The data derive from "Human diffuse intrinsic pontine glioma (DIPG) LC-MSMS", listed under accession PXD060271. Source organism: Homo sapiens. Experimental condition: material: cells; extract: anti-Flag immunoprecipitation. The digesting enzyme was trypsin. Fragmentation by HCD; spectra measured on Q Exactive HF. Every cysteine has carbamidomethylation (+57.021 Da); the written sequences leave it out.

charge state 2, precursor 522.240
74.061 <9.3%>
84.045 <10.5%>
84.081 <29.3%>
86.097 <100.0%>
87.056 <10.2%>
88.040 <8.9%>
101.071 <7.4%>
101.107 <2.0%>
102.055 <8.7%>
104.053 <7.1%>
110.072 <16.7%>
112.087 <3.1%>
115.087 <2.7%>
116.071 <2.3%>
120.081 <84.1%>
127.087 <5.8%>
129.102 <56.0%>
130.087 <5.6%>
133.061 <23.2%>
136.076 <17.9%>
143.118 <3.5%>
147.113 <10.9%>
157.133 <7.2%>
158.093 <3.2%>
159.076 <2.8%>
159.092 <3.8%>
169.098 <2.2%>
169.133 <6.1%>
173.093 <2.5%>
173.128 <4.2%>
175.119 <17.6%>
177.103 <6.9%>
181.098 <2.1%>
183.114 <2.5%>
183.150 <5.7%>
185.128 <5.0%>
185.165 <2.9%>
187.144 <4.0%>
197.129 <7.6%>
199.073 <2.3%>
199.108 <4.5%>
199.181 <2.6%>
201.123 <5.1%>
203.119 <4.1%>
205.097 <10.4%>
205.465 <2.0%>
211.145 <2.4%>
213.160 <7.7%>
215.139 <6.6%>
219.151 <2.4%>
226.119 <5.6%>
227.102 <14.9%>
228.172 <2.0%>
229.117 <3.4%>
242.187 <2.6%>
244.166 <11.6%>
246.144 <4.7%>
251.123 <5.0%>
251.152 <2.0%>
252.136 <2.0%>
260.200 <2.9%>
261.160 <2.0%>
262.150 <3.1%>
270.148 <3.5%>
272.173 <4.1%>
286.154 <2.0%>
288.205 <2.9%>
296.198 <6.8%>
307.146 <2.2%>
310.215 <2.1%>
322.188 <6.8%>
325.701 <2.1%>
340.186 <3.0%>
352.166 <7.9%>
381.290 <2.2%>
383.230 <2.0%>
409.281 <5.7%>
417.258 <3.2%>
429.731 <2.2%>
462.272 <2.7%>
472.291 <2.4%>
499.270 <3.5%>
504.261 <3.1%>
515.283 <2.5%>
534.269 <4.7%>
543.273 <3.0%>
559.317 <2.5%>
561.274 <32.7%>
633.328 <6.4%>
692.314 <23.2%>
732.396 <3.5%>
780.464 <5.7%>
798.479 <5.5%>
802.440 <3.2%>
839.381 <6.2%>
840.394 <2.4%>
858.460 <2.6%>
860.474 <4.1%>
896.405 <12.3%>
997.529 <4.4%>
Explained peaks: y1 at 175.119; y2 at 262.150; y5 at 561.274; y6 at 692.314; y7 at 839.381; y8 at 896.405; b2 at 205.097; b3 at 352.166; y1-NH3 at 158.093; a2 at 177.103; imm Q-NH3 at 84.045; imm N at 87.056; imm Q at 101.071; imm M at 104.053; imm R-NH3 at 112.087; imm F at 120.081
Possible peptides: {"FGFMGNQSR": "99%"}
Modified residues: none; Monoisotopic mass: 1042.4654 Da; Share of listed intensity explained: 30%; Bonds covered: 6 of 8; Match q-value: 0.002; From protein: DnaJ homolog subfamily A member 2 (DNAJA2, O60884); Location: 97-105; Observed mass: 1042.465 Da